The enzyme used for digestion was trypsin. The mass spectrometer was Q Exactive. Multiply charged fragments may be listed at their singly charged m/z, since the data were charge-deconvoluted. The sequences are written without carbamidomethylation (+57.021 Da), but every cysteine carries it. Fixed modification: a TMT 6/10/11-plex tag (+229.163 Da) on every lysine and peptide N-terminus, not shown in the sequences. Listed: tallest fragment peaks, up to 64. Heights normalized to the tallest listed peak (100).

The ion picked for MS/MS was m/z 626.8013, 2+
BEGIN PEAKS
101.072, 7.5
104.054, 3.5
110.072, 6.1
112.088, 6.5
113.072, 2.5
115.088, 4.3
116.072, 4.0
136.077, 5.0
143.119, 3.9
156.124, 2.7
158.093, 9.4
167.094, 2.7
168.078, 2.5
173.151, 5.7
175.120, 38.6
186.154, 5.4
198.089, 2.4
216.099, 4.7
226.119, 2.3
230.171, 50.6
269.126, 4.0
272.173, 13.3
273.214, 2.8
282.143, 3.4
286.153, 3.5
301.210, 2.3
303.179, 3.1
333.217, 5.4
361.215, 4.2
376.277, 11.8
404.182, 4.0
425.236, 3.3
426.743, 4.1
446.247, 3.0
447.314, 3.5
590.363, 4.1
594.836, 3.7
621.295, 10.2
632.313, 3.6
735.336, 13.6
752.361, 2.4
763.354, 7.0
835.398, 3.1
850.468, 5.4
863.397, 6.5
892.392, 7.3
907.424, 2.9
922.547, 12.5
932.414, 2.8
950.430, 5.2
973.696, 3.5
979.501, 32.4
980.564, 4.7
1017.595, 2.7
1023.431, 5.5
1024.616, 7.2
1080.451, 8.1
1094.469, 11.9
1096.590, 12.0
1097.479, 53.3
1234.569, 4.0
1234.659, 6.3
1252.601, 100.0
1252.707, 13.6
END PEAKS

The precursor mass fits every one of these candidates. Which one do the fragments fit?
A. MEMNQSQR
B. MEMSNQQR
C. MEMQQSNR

Candidate A. Ion types: b and y; matched: 10 for A, 8 for B and 6 for C.

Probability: 99%
Peak annotations:
1252.60 → precursor
230.17 → whole tag
175.12 → y1
735.34 → b4
621.30 → b3
158.09 → y1-17
101.07 → immonium Q
892.39 → y7
763.35 → y6
112.09 → immonium R-17
863.40 → b5
333.22 → a1
950.43 → b6
361.22 → b1
632.31 → y5
286.15 → y2-17
104.05 → immonium M
303.18 → y2
835.40 → a5
932.41 → b6-18